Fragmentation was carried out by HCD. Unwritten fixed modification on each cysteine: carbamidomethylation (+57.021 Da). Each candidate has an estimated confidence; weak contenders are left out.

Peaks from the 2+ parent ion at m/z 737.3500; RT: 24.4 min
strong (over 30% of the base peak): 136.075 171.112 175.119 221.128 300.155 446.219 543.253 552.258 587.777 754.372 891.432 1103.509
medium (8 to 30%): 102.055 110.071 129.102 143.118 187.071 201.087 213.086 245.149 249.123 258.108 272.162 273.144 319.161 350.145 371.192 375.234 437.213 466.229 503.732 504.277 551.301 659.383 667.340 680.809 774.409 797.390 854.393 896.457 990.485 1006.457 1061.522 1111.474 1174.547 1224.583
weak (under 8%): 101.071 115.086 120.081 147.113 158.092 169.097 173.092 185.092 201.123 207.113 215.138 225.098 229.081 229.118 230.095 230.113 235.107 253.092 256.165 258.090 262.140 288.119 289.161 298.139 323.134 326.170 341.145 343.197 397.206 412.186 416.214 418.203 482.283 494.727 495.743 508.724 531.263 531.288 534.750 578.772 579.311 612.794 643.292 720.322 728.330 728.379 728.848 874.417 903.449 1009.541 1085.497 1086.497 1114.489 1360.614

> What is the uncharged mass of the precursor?
Subtract 1.00728 from the m/z and multiply the result by 2: 1472.685 Da.

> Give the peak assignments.
- y1+, 175.119
- y3+, 375.234
- y4+, 504.277
- y5+, 667.340
- y6+, 754.372
- y7+, 891.432
- y7++, 446.219
- y8+, 1006.457
- y8++, 503.732
- y9+, 1103.509
- y9++, 552.258
- y10+, 1174.547
- y10++, 587.777
- y12+, 1360.614
- y12++, 680.809
- b2+, 171.112
- b3+, 300.155
- b4+, 371.192
- y1-NH3+, 158.092
- y7-H2O++, 437.213
- y8-H2O++, 494.727
- y9-H2O+, 1085.497
- y9-H2O++, 543.253
- y10-H2O++, 578.772
- y11-H2O++, 643.292
- a2+, 143.118
- a3+, 272.162
- a4+, 343.197
- internal AP, 169.097
- internal EA-CO, 173.092
- internal PD-CO, 185.092
- internal GE, 187.071
- internal EA, 201.087
- internal SL, 201.123
- internal PD, 213.086
- internal HS, 225.098
- internal DH, 253.092
- internal GEA, 258.108
- internal EAP, 298.139
- internal PDH, 350.145
- imm. E, 102.055
- imm. H, 110.071
- imm. Y, 136.075
- y9-H2O+ isotope, 1086.497

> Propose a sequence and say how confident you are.
LGEAPDHSYESLR (prob. 99%)

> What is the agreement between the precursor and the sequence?
The m/z should be 737.3521 in theory, so the error is -2.8 ppm.